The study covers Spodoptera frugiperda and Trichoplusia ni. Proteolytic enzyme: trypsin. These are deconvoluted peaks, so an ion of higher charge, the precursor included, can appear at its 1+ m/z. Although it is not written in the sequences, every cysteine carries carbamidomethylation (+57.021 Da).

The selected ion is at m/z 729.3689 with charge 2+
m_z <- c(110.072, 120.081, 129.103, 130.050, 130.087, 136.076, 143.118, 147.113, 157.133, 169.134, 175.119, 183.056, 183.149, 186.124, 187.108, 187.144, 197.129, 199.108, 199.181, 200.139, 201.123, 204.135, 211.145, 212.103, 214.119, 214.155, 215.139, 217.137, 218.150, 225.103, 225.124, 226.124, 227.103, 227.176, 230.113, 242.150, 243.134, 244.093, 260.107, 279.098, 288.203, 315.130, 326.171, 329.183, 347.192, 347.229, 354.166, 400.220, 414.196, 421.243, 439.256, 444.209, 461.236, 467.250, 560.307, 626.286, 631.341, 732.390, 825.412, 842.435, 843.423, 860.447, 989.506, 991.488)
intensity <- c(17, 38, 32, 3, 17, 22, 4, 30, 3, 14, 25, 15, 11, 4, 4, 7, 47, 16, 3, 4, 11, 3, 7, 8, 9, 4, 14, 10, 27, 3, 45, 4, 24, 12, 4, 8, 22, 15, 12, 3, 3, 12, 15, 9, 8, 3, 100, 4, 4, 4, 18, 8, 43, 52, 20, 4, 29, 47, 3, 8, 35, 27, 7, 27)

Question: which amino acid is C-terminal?
Lysine (K)

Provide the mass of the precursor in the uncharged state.
1456.723 Da, the result of (m/z minus 1.00728) times 2.

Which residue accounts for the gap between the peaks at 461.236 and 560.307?
Gap of 99.071 observed, consistent with residue mass 99.068 for valine (V).

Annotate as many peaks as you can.
147.113 y1 +K
218.150 y2 +A
347.192 y3 +E
461.236 y4 +N
560.307 y5 +V
631.341 y6 +A
732.390 y7 +T
860.447 y8 +Q
991.488 y9 +M
225.124 b2 +[Gln->pyro-Glu]-QL
354.166 b3 +E
467.250 b4 +L
129.103 y1-H2O
130.087 y1-NH3
200.139 y2-H2O
201.123 y2-NH3
329.183 y3-H2O
444.209 y4-NH3
842.435 y8-H2O
843.423 y8-NH3
197.129 a2
326.171 a3
439.256 a4
186.124 internal VN-CO
212.103 internal QT-H2O
214.119 internal VN
215.139 internal LE-CO
230.113 internal QT
243.134 internal LE
244.093 internal NE
260.107 internal MQ
315.130 internal NEA
400.220 internal QTAV
414.196 internal AVNE

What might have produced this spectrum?
[Gln->pyro-Glu]-QLELMQTAVNEAK - firm, 99%

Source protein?
SFRICE_041027 (SFRICE_041027, A0A2H1VUN1, Spodoptera frugiperda), residues 250 to 262; it is shared, with other genes numbering 2.